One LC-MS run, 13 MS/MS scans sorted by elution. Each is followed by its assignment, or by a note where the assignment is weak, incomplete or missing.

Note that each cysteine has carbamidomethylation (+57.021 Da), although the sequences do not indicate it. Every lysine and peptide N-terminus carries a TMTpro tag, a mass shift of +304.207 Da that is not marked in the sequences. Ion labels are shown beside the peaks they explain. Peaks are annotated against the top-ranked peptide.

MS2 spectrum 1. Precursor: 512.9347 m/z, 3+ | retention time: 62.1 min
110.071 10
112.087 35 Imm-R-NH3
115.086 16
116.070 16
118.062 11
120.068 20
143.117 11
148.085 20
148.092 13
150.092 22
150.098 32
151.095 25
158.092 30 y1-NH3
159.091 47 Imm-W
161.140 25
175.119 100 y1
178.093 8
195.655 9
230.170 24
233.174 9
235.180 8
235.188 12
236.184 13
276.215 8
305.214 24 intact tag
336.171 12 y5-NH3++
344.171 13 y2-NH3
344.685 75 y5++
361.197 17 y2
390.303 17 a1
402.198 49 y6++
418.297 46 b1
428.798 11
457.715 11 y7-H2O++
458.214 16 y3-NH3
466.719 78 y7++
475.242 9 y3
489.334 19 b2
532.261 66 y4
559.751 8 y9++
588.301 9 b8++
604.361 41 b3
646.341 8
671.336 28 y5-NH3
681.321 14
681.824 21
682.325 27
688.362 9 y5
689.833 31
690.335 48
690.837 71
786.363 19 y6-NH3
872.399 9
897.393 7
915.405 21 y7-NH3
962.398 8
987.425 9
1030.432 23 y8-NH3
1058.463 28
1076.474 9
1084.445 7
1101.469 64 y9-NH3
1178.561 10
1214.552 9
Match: IADEDRGNWR selected as M+1
Est. probability: 0.99
Next best: none found

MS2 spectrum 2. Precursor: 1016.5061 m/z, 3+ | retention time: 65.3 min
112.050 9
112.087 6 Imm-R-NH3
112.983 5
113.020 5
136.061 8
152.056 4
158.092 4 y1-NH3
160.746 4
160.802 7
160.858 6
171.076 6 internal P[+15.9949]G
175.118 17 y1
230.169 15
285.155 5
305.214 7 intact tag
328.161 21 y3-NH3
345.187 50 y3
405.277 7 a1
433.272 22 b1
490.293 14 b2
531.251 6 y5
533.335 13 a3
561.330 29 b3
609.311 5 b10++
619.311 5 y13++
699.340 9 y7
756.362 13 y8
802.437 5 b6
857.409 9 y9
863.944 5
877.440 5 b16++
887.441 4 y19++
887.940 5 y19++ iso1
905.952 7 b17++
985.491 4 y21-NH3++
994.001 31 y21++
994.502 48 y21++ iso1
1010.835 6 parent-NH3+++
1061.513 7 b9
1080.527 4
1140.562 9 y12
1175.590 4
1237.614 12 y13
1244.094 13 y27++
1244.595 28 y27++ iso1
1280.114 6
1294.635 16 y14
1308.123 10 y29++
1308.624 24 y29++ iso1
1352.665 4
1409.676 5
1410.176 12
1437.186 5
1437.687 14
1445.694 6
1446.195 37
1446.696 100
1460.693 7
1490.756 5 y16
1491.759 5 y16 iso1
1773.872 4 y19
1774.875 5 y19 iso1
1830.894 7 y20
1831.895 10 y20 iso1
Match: QGAP[+15.9949]GASGDRGP[+15.9949]P[+15.9949]GPVGPP[+15.9949]GLTGPAGEP[+15.9949]GR
Est. probability: 0.60
Next best: QGAP[+15.9949]GASGDRGPP[+15.9949]GP[+15.9949]VGPP[+15.9949]GLTGPAGEP[+15.9949]GR, probability 0.10

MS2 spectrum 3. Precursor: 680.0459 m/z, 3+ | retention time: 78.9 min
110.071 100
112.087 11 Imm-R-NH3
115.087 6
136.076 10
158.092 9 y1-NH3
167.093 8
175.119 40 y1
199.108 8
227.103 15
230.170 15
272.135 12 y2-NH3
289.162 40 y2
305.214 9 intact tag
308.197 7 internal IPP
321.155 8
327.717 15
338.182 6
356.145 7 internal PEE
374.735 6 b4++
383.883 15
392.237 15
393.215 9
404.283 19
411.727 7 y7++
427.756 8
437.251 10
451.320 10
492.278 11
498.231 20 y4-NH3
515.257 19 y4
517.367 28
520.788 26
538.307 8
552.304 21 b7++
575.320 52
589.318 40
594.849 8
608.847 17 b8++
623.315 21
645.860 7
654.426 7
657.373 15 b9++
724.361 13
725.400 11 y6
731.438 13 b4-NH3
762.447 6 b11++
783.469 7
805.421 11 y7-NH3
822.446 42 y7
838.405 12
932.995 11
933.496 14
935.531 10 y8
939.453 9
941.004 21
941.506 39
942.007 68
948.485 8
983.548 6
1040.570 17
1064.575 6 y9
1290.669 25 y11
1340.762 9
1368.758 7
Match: STVRPEEIPPIPENR
Est. probability: 0.99
Next best: none found

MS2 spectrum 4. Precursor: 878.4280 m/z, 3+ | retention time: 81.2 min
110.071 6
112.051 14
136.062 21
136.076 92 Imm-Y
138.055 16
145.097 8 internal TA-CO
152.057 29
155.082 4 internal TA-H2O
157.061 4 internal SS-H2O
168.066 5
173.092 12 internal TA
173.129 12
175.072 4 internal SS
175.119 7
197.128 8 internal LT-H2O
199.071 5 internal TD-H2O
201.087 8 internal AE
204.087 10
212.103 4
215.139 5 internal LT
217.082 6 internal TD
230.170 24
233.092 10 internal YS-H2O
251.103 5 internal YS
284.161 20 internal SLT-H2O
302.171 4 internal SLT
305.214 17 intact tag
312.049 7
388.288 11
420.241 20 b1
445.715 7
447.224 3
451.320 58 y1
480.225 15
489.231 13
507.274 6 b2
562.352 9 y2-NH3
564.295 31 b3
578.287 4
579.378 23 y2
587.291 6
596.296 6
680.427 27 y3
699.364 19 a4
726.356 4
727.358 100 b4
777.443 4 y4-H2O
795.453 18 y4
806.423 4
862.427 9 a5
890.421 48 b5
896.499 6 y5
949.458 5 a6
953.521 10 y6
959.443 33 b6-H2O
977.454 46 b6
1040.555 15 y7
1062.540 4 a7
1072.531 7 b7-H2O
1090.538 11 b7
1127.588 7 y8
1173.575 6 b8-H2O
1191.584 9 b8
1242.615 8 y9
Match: DSGYYSLTAEN[+0.9840]SSGTDTQK
Est. probability: 0.90
Next best: none found

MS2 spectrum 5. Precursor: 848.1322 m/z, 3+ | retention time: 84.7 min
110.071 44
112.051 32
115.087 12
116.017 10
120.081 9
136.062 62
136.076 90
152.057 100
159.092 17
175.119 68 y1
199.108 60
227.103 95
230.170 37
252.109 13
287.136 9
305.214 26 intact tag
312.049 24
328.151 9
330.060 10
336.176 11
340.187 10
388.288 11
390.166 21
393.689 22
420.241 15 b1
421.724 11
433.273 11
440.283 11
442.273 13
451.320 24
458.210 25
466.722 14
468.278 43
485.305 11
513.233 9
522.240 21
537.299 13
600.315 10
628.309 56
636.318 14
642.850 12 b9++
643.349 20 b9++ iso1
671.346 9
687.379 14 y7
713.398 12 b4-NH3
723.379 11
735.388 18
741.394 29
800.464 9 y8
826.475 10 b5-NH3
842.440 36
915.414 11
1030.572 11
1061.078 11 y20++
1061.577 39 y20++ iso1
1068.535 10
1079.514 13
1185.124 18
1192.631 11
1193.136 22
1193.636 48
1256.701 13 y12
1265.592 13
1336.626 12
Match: DGRPLPQTDQVQTLGGGEVLR selected as M+2
Est. probability: 0.75
Next best: none found

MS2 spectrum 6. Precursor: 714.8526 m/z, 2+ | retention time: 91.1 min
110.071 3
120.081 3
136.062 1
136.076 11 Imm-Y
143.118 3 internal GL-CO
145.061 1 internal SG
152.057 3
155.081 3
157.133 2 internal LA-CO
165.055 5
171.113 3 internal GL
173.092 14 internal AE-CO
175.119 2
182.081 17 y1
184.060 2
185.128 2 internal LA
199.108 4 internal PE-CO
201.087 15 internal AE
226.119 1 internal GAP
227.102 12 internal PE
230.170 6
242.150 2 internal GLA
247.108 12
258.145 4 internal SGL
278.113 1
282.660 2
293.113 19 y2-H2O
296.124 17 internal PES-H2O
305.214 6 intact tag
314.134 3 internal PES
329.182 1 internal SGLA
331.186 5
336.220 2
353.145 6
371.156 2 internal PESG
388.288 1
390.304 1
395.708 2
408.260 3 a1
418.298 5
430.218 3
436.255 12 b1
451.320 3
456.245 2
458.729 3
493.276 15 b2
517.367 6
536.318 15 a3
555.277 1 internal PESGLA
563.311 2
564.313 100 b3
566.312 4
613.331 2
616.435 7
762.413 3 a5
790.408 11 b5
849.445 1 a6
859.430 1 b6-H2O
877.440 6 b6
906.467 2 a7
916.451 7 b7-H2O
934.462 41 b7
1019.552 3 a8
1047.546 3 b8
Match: MGAPESGLAEY
Est. probability: 0.99
Next best: none found

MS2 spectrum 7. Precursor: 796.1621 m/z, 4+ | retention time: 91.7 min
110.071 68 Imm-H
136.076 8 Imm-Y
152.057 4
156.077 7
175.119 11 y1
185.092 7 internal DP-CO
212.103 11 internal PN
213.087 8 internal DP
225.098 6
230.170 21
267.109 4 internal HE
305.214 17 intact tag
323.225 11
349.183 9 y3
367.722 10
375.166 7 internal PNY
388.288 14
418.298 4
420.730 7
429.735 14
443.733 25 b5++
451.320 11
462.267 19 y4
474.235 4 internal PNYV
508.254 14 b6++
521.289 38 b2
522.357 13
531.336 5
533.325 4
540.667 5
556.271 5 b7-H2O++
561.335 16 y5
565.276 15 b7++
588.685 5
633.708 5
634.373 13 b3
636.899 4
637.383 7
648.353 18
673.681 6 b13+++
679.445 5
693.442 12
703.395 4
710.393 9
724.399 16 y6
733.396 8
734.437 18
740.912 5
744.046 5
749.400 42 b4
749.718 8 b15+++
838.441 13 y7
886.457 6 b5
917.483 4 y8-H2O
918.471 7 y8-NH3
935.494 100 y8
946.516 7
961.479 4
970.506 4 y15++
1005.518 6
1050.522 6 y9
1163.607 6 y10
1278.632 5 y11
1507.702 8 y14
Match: TDLN[+0.9840]HENLKGGDDLDPNYVLSSR
Est. probability: 0.99
Next best: none found

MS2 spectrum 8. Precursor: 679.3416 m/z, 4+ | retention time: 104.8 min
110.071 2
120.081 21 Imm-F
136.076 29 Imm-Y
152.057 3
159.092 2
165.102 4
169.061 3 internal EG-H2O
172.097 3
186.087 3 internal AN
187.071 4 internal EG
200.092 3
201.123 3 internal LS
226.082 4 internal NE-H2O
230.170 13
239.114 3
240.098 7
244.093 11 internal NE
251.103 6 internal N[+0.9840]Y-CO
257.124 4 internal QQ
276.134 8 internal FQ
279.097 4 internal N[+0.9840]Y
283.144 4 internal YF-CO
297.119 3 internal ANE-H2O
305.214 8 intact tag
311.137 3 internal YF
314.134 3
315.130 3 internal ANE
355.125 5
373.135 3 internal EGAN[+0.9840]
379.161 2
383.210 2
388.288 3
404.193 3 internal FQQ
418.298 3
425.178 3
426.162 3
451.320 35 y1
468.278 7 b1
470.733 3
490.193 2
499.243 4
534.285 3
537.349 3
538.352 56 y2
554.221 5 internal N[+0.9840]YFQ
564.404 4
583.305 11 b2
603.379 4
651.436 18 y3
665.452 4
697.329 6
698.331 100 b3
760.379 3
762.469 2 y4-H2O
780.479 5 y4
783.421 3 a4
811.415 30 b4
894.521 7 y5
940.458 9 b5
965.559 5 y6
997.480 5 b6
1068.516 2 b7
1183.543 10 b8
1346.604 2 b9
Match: YDDIEGAN[+0.9840]YFQQANELSK
Est. probability: 0.90
Next best: none found

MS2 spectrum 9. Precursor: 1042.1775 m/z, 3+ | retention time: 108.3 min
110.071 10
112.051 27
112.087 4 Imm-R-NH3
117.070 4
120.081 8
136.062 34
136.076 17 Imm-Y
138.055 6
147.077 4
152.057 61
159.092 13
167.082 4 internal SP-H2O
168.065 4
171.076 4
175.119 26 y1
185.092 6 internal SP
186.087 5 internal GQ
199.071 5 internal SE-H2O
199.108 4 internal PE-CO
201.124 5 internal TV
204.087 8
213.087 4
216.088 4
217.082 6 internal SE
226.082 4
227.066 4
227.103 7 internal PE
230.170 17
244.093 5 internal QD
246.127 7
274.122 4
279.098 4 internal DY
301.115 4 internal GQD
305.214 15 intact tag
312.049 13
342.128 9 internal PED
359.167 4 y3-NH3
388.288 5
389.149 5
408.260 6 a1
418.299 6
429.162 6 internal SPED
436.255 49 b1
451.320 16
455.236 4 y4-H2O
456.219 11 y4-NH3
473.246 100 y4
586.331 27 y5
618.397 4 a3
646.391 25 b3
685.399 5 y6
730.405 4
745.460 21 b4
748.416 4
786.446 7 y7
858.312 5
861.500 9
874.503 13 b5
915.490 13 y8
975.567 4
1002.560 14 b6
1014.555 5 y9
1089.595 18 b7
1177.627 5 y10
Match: MPLVEQSPEDSEGQDYVETVIPSNR selected as M+1
Est. probability: 0.99
Next best: none found

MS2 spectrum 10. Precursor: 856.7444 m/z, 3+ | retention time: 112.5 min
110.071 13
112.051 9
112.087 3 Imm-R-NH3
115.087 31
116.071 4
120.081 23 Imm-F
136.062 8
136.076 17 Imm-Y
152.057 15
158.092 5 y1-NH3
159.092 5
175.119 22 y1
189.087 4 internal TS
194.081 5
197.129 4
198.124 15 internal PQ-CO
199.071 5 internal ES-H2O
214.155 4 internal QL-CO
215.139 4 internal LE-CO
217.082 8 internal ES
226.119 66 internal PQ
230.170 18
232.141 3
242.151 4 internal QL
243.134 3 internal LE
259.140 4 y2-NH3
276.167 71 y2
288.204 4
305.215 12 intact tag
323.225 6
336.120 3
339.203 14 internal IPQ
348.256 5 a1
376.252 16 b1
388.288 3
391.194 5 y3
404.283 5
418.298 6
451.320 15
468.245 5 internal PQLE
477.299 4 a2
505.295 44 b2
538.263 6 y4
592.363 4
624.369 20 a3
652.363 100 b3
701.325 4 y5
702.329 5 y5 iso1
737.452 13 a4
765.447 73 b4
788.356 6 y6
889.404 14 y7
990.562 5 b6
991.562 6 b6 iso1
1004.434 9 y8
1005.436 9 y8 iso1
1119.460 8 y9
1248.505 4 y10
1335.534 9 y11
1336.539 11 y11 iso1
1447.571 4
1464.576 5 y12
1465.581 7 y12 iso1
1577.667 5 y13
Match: AEFIPQLESEDDTSYFDTR selected as M+1
Est. probability: 0.99
Next best: none found

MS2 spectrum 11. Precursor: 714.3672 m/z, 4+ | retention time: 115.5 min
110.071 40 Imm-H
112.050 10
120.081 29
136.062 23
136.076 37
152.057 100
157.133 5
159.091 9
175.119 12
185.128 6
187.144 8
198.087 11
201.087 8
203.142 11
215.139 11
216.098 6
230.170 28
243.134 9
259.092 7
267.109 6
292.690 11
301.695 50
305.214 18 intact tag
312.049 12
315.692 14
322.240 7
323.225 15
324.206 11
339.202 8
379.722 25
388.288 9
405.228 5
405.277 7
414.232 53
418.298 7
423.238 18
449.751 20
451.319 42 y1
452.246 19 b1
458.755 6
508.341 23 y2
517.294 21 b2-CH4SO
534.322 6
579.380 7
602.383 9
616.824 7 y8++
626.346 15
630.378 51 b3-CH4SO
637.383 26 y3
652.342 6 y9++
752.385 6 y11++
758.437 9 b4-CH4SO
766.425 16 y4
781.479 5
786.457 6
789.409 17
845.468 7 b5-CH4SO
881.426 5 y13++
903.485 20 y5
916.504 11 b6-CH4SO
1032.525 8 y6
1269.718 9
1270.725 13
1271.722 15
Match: M[+15.9949]ELQSALEEAEASLEHEEGK
Est. probability: 0.70
Next best: CELQAALEEAEASLEHEEGK selected as M+3, probability 0.10; CEIQAALEEAEASLEHEEGK selected as M+3, probability 0.10

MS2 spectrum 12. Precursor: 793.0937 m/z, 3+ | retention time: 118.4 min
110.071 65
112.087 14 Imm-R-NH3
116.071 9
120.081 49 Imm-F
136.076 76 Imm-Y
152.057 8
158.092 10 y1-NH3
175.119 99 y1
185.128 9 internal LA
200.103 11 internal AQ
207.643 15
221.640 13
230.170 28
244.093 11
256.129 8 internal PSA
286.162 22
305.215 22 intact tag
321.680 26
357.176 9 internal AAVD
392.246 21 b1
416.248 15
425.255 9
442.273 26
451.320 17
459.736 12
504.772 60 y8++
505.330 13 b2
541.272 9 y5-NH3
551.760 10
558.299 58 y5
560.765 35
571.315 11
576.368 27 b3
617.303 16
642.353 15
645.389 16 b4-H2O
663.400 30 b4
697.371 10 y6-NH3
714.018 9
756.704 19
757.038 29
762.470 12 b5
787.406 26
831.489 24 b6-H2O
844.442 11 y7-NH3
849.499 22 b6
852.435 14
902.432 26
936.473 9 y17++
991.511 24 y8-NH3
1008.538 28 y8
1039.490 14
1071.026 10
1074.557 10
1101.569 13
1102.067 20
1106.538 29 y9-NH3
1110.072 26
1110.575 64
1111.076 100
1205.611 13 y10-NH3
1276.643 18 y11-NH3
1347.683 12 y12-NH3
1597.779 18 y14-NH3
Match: SLASVSYAAVDFFRPSAQR selected as M+1
Est. probability: 0.99
Next best: none found

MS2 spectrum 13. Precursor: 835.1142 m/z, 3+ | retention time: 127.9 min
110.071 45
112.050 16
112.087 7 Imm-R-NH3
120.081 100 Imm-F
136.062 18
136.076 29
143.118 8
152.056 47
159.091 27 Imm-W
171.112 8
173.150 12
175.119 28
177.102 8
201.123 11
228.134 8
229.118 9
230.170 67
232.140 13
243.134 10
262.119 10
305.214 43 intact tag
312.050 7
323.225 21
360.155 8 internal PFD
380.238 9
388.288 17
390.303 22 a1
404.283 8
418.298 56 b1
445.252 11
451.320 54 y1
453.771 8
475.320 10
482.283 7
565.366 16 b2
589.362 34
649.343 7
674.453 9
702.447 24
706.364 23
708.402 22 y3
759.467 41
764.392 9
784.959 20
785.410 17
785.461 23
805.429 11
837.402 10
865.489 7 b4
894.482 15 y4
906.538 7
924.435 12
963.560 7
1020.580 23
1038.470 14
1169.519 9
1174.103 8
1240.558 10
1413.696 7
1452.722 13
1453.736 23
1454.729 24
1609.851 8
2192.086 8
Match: LFWNEVRPFDWPCK selected as M+1
Est. probability: 0.80
Next best: none found

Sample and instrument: Sample source (organism): Homo sapiens. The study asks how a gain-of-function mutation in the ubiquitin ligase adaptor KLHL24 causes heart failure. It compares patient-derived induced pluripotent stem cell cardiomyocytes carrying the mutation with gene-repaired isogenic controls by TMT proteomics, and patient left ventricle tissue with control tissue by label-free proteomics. Proteins were proteolysed with trypsin. MS instrument: Orbitrap Exploris 480 | fragmentation: HCD.